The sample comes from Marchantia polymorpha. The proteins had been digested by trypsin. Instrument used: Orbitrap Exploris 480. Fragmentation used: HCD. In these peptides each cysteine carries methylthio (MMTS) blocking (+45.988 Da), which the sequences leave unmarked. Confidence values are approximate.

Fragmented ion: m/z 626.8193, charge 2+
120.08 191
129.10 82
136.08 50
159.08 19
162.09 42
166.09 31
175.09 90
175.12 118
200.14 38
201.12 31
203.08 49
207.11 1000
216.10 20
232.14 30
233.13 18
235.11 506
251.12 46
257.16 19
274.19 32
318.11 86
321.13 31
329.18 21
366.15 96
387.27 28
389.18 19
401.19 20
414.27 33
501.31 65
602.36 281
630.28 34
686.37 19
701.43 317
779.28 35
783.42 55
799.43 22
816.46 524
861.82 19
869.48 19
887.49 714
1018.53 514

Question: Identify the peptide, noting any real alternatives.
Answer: SFMADVTNLVR, almost certain, 99%

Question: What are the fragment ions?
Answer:
imm F: 120.08
MA-CO internal: 175.09
y1: 175.12
VT internal: 201.12
MA internal: 203.08
a2: 207.11
TN internal: 216.10
b2: 235.11
y2-NH3: 257.16
y2: 274.19
MAD internal: 318.11
TNL internal: 329.18
b3: 366.15
y3: 387.27
y4: 501.31
y5: 602.36
y6: 701.43
y7-NH3: 799.43
y7: 816.46
y8-H2O: 869.48
y8: 887.49
y9: 1018.53

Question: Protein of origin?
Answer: Biotin carboxyl carrier protein of acetyl-CoA carboxylase (AXG93_369s1080, A0A176VSK0), residues 172 to 182 (not unique: other genes encoding it, 1).